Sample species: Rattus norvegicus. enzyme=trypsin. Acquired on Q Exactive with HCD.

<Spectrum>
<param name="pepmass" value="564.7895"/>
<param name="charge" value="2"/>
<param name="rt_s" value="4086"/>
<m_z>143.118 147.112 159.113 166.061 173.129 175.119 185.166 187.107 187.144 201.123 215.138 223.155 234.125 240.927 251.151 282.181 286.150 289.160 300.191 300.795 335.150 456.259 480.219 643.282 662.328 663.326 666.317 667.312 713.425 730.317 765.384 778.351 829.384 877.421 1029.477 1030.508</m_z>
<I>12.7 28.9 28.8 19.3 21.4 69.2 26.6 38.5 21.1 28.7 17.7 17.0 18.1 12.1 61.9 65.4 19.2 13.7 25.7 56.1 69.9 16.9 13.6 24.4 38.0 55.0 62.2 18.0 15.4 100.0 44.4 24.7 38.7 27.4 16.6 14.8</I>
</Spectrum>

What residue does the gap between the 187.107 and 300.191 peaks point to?
Difference 113.084, in line with leucine or isoleucine (L/I) (residue mass 113.084).

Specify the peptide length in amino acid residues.
Length: 10 residues.

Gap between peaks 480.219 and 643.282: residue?
A difference of 163.063 is observed; it matches tyrosine (Y), residue mass 163.063.

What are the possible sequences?
VSLVSYM[+15.9949]TGR
Assignment confidence: 99%

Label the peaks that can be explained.
a2 = 159.11; y1 = 175.12; b2 = 187.11; b3-H2O = 282.18; b3 = 300.19; y4 = 480.22; y5 = 643.28; y6-CH4SO = 666.32; y6 = 730.32; y7-CH4SO = 765.38; y7 = 829.38

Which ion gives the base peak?
The ion observed at m/z 730.317 is y6. It represents the last 6 residues (SYMTGR), charge 1+.